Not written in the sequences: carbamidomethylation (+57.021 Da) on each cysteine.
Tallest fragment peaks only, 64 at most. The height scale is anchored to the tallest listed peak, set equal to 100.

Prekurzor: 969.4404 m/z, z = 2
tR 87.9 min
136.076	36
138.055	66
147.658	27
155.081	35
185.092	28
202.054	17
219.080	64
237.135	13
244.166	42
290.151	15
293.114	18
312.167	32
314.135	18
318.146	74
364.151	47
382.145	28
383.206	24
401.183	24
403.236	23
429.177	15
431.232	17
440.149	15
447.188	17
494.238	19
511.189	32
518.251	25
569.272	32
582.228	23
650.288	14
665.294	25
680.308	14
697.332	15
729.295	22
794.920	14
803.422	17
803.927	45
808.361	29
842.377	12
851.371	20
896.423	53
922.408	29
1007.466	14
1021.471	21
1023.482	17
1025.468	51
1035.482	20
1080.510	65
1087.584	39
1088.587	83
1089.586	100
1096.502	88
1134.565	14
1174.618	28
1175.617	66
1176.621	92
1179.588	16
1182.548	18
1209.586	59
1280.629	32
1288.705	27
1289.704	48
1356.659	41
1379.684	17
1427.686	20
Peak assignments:
1096.502: y11
318.146: b3-CH4SO
219.080: b2
1209.586: y12
896.423: y9
1025.468: y10
364.151: int(YEA)
1356.659: y13
136.076: imm(Y)
155.081: b2-CH4SO
312.167: y3
569.272: y6
511.189: b4
808.361: y8-NH3
382.145: b3
665.294: b6-CH4SO
383.206: y4
403.236: int(AFLA)
582.228: b5
729.295: b6
1427.686: y14
494.238: y5-H2O
447.188: b4-CH4SO
440.149: int(M[Oxidation]YE)
697.332: y7
680.308: y7-NH3
1007.466: y10-H2O
842.377: b7
Potential peptides:
#1 AM[Oxidation]YEAFLAEAQQGEAHVG (almost certain)
Modified residues: oxidation on M2
Elemental formula: C84H124N22O29S
Error: +1.9 ppm
Share of listed intensity explained: 45%
Cleavages seen: 12 of 17
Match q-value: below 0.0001
Protein's organism: Mycobacterium tuberculosis

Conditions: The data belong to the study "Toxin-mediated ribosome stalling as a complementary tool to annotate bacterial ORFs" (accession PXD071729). organism=Mycobacterium tuberculosis H37Rv. Protease for the digest: trypsin. Instrument for these spectra: Orbitrap Eclipse.